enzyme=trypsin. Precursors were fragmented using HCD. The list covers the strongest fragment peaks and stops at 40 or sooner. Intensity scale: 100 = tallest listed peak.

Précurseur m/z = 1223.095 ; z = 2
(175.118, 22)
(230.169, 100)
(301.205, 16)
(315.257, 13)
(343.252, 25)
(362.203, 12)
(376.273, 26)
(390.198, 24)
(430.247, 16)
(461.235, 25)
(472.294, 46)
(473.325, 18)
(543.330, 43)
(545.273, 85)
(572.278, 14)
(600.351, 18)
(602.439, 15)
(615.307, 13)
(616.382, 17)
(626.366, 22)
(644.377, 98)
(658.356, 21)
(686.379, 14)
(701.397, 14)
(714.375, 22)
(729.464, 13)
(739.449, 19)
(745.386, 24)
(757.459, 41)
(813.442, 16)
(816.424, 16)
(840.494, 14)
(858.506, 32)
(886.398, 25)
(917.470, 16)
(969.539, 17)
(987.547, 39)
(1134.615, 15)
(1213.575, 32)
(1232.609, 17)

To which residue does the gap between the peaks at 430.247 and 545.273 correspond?
It works out to 115.026, which fits aspartate (D) (residue mass 115.027).

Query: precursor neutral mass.
In daltons, 2444.175, from (m/z − 1.00728) × 2.

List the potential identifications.
* [TMT6plex]-AEDLSATVTDVVEGQEYSFR: firm

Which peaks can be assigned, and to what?
y1 = 175.118, tag ion = 230.169, b1 = 301.205, b2 = 430.247, b3 = 545.273, y4 = 572.278, b4 = 658.356, b5 = 745.386, b6 = 816.424, y7 = 886.398, b7 = 917.470, y10 = 1213.575, b10 = 1232.609

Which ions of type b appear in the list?
b1, b2, b3, b4, b5, b6, b7 and b10.